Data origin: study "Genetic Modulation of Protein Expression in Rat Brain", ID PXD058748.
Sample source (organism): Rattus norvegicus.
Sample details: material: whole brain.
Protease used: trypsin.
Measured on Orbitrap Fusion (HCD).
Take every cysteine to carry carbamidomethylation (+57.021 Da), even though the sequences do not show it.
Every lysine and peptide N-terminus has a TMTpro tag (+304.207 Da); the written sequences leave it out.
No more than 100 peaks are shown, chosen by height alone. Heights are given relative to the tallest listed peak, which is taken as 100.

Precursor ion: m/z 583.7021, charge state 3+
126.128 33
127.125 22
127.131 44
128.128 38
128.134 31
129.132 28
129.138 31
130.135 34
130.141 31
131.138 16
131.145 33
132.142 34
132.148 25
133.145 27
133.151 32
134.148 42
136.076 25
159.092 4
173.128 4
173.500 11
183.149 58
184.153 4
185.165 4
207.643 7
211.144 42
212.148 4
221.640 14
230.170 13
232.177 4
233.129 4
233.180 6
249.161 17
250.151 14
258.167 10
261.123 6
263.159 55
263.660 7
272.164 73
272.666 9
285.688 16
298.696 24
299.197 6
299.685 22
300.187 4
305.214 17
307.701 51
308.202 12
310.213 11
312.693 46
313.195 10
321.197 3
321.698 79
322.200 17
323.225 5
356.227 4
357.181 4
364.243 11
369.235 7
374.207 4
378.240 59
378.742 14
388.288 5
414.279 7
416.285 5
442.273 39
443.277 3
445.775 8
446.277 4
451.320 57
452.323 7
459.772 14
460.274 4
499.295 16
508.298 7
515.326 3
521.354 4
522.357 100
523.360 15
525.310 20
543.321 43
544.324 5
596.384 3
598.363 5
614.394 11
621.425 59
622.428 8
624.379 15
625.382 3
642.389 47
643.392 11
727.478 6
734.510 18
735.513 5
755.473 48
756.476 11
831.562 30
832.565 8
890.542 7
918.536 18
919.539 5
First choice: HTVLYPLVAK
Estimated confidence: very high, 99%
Modifications: only the fixed ones | Elemental formula: C71[13C]14H139N15[15N]4O19 | Theoretical neutral mass: 1748.0846 Da | Matched intensity: 86% | Bonds covered: 9 of 9 | Protein match: AH receptor-interacting protein (Aip, Q5FWY5) | Location: 94-103
Annotation:
ion	m/z
y1	451.320
y2	522.357
y3	621.425
y4	734.510
y5	831.562
y5²⁺	416.285
b1	442.273
b1²⁺	221.640
b2	543.321
b2²⁺	272.164
b3	642.389
b3²⁺	321.698
b4	755.473
b4²⁺	378.240
b5	918.536
b5²⁺	459.772
b6²⁺	508.298
b2-H2O	525.310
b2-H2O²⁺	263.159
b3-H2O	624.379
b3-H2O²⁺	312.693
b4-H2O²⁺	369.235
b6-H2O²⁺	499.295
a1	414.279
a2	515.326
a3	614.394
a4	727.478
a5	890.542
PL-CO internal	183.149
PL internal	211.144
YP-CO internal	233.129
YP internal	261.123
PLV internal	310.213
LYP internal	374.207
imm Y	136.076
intact tag	305.214
reporter	126.128
reporter	127.125
reporter	127.131
reporter	128.128
reporter	128.134
reporter	129.132
reporter	129.138
reporter	130.135
reporter	130.141
reporter	131.138
reporter	131.145
reporter	132.142
reporter	132.148
reporter	133.145
reporter	133.151
reporter	134.148
PL-CO internal isotope	184.153
PL internal isotope	212.148
b2-H2O²⁺ isotope	263.660
b2²⁺ isotope	272.666
b3-H2O²⁺ isotope	313.195
b3²⁺ isotope	322.200
b4²⁺ isotope	378.742
b1 isotope	443.277
y1 isotope	452.323
b5²⁺ isotope	460.274
y2 isotope	523.360
b2 isotope	544.324
y3 isotope	622.428
b3-H2O isotope	625.382
b3 isotope	643.392
y4 isotope	735.513
b4 isotope	756.476
y5 isotope	832.565
b5 isotope	919.539